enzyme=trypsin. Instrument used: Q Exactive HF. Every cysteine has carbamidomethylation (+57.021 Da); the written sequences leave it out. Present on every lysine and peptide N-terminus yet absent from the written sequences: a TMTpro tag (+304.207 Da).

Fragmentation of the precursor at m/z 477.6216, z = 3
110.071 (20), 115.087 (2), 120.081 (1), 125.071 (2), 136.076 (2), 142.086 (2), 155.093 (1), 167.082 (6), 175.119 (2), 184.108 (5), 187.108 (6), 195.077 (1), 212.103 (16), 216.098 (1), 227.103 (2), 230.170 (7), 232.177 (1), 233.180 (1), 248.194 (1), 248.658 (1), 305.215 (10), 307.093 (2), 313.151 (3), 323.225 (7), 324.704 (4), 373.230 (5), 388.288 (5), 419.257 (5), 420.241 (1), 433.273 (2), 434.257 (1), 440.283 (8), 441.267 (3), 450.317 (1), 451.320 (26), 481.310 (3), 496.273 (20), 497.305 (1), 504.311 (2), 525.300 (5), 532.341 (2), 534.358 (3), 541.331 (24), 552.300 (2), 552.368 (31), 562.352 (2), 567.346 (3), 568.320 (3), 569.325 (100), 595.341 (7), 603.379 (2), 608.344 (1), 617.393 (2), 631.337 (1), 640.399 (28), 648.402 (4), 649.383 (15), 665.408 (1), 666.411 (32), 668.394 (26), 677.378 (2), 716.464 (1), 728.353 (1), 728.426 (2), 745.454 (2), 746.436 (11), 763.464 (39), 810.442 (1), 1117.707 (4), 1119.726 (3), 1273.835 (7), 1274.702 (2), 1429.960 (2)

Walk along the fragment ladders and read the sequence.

The precursor's neutral mass is 1429.843 Da, given m/z 477.6216 and charge 3+.

y-ion ladder, read starting at the C-terminus, from H2O plus a proton (19.018):
y1 451.320: +432.302 = K(+304.21)
y2 552.368: +101.048 = T
y3 666.411: +114.043 = N
y4 763.464: +97.053 = P
The whole peptide (MH+) lies 667.39 above the last y ion, matching a gap (residues unknown)

b series from the N-terminal end, starting value H+ (1.007):
b2 569.325: +568.318 = possibly T + Y, after taking off the terminal +304.21
b3 668.394: +99.069 = V

From these steps alone: {568.318}VPNTK.

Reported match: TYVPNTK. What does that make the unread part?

The gap of 568.318 is (tmtpro)-TY, calculated 568.318.
Peptide mass: 1429.843 Da (calculated).

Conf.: 0.98
Annotated peaks:
451.320,y1
552.368,y2
666.411,y3
763.464,y4
569.325,b2
668.394,b3
534.358,y2-18
648.402,y3-18
649.383,y3-17
324.704,y3-18(2+)
745.454,y4-18
746.436,y4-17
373.230,y4-18(2+)
541.331,a2
640.399,a3
184.108,int PN-28
212.103,int PN
216.098,int NT
313.151,int PNT
136.076,Y immonium
305.215,cleaved tag